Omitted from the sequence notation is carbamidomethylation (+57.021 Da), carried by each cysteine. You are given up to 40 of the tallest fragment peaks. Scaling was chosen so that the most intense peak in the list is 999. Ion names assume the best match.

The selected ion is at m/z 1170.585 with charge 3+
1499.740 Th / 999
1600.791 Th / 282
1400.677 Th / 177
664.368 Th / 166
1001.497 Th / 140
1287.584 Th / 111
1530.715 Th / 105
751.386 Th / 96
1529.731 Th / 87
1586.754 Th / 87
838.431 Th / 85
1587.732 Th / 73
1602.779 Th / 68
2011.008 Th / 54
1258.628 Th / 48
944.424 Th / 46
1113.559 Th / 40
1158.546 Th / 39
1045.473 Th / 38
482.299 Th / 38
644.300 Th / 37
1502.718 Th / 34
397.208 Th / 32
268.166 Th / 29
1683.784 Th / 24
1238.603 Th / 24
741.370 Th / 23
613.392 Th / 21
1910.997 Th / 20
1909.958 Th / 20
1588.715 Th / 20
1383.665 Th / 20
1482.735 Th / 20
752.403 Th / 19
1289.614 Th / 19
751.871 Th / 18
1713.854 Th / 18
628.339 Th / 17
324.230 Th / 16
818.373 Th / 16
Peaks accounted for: y3 +YSK (397.21), y6 +PGL (664.37), y7 +S (751.39), y8 +S (838.43), y9 +Y (1001.50), y12 +GSI (1258.63), y15 +PGS (1499.74), y16 +T (1600.79), y17 +L (1713.85), b8 (944.42), b9 +T (1045.47), b10 +L (1158.55), b11 +E (1287.58), b11^2 (644.30), b12 +L (1400.68), b13 +E (1529.73), b14 +G (1586.75), b15 +P (1683.78), b17 +LL (1909.96), b18 +T (2011.01), y15-17 (1482.74), y15-18^2 (741.37), b12-17 (1383.67), int. GPL (268.17), int. PLL (324.23)
Proposed sequence: KLEDAEEETLELEGPLLTPGSGSIYSSPGLYSK - 99%
Modified residues: none; Chemical formula: C155H245N35O57; Explained intensity: 84%; Backbone bonds with an ion: 17 of 32; Residues the ladder does not order: K1-E8, P19-S21, G22-I24, P28-L30, Y31-K33

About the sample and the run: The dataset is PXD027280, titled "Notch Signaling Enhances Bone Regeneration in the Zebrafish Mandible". Organism of origin: Danio rerio. Sample conditions: material: regenerating mandible tissue. The digesting enzyme was trypsin. The instrument used was Q Exactive HF. Multiply charged fragments may be listed at their singly charged m/z, since the data were charge-deconvoluted.